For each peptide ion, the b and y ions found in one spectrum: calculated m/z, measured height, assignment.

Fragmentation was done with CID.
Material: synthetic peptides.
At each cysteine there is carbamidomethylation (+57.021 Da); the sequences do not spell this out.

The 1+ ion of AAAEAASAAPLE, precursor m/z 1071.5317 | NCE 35
343.16 2 b4
358.20 3 y3
414.20 2 b5
429.23 4 y4
485.24 4 b6
572.27 8 b7
587.30 3 y6
643.30 33 b8
658.34 2 y7
714.34 100 b9
729.38 1 y8
811.39 2 b10
924.48 12 b11

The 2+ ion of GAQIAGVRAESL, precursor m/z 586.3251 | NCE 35
219.13 23 y2
257.12 12 b3
348.18 2 y3
370.21 12 b4
401.72 6 y8++
419.21 8 y4
441.25 45 b5
477.26 9 b10++
498.27 12 b6
520.78 73 b11++
522.30 9 y10++
557.81 3 y11++
575.31 32 y5
597.34 15 b7
674.38 15 y6
731.40 100 y7
753.44 24 b8
802.44 45 y8
824.47 10 b9
915.53 14 y9
953.52 63 b10
1040.55 5 b11

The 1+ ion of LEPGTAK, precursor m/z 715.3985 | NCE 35
319.20 1 y3
473.27 100 y5
498.26 1 b5
569.29 5 b6

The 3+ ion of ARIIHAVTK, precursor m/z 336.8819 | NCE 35
147.11 8 y1
171.12 2 b3++
209.64 4 y4++
228.15 4 b2
248.16 14 y2
278.17 12 y5++
296.19 100 b5++
331.71 48 b6++
341.23 2 b3
347.23 14 y3
381.24 39 b7++
391.25 4 y7++
418.27 63 y4
431.77 15 b8++
454.31 32 b4
555.32 5 y5
591.37 7 b5
662.41 4 b6

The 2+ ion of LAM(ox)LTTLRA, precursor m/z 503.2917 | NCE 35
185.13 12 b2
246.16 12 y2
281.17 8 y5++
332.16 28 b3
337.71 1 y6++
359.24 15 y3
411.23 100 y7++
445.25 39 b4
446.75 22 y8++
458.77 94 b8++
460.29 49 y4
546.30 17 b5
561.34 80 y5
647.34 20 b6
674.42 65 y6
760.43 11 b7
821.45 35 y7
892.49 7 y8

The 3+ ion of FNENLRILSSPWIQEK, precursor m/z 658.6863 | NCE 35
259.15 3 y4++
262.12 10 b2
276.16 5 y2
387.70 10 b6++
391.16 7 b3
400.72 59 y6++
404.21 3 y3
444.24 24 b7++
487.75 7 y8++
500.78 41 b8++
505.20 3 b4
517.30 10 y4
544.30 19 b9++
587.81 28 b10++
600.83 9 y10++
618.29 14 b5
636.34 28 b11++
678.89 12 y11++
703.38 10 y5
729.38 9 b12++
735.43 10 y12++
774.39 19 b6
785.92 12 b13++
792.45 38 y13++
800.43 81 y6
849.95 3 b14++
856.97 100 y14++
887.46 41 y7
913.99 16 y15++
914.47 26 b15++
974.49 67 y8
1000.56 10 b8
1087.58 9 y9
1174.62 9 b10